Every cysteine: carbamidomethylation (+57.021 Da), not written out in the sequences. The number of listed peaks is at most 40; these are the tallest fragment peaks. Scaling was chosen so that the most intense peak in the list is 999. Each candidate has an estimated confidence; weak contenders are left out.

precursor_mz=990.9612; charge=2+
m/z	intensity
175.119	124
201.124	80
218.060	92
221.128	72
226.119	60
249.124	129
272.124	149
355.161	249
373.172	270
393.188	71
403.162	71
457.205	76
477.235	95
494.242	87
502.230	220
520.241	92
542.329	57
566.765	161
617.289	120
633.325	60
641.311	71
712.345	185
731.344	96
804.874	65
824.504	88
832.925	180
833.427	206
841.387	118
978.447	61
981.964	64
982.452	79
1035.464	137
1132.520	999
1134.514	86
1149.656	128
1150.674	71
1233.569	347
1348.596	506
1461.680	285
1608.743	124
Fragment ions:
- y1+ +R, 175.119
- y3+ +SM, 393.188
- y4+ +T, 494.242
- y5+ +F, 641.311
- y6+ +A, 712.345
- y7+ +E, 841.387
- y8+ +H, 978.447
- y9+ +G, 1035.464
- y10+ +P, 1132.520
- y10++, 566.765
- y11+ +T, 1233.569
- y11++, 617.289
- y12+ +D, 1348.596
- y13+ +L, 1461.680
- y13++, 731.344
- y14+ +F, 1608.743
- y14++, 804.874
- b3+ +GDV, 272.124
- b4+ +T, 373.172
- b5+ +F, 520.241
- b6+ +L, 633.325
- b4-H2O+, 355.161
- b5-H2O+, 502.230
- p-H2O++, 981.964
- p-NH3++, 982.452
- internal-VT, 201.124
- internal-TF-CO, 221.128
- internal-TF, 249.124
- internal-TFLD, 477.235
Putative peptide: GDVTFLDTPGHEAFTSMR
Posterior probability: 99%
Modifications: none
Monoisotopic mass: 1979.9047 Da
Precursor error: +1.6 ppm
Cleavages seen: 14 of 17
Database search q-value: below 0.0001
Protein match: Translation initiation factor IF-2 (infB, Q1DAM6)
Residues: 619-636

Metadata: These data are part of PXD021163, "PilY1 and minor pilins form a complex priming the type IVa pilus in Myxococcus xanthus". Biological source: Myxococcus xanthus DK 1622. The sample: strain: DK1622 derivative. Proteins were cut into peptides with trypsin. Instrument | Q Exactive.